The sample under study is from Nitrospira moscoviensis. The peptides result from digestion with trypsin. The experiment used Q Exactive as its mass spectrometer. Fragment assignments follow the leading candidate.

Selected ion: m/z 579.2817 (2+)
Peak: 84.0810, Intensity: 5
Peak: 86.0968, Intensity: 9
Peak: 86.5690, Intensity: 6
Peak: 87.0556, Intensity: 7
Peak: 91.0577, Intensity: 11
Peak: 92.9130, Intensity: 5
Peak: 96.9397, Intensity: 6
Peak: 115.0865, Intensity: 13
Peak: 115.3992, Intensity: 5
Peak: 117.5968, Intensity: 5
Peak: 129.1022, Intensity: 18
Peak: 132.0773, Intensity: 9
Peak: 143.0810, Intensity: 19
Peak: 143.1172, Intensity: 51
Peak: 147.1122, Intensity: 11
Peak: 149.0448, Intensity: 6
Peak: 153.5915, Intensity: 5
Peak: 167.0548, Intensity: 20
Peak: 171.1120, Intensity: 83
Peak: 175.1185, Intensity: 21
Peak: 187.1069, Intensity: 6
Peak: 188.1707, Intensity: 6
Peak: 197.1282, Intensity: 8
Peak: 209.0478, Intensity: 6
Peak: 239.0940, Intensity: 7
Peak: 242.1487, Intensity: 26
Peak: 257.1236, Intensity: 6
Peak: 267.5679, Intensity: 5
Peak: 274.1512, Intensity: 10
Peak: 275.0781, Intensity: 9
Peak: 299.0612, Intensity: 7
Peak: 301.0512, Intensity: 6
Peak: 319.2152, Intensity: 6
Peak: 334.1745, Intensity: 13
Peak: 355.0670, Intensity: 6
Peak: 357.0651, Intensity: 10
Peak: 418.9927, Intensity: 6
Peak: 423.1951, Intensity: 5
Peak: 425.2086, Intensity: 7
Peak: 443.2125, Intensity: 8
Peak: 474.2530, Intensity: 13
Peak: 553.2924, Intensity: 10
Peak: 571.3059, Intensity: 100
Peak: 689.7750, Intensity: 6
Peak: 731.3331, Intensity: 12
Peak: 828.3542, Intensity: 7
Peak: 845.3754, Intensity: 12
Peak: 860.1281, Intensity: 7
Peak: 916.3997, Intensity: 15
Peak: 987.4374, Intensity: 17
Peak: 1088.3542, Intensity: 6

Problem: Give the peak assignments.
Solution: 84.0810 [imm K-NH3], 87.0556 [imm N], 115.0865 [internal AA-CO], 129.1022 [y1-H2O+], 143.0810 [internal AA], 143.1172 [a2+], 147.1122 [y1+], 171.1120 [b2+], 242.1487 [b3+], 257.1236 [internal AAN], 275.0781 [internal NC[+57.0215]], 423.1951 [y7++], 474.2530 [y4+], 553.2924 [y5-H2O+], 571.3059 [y5+], 731.3331 [y6+], 828.3542 [y7-NH3+], 845.3754 [y7+]

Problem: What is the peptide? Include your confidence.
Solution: {"VAAANC[+57.0215]PPTEK": 0.99}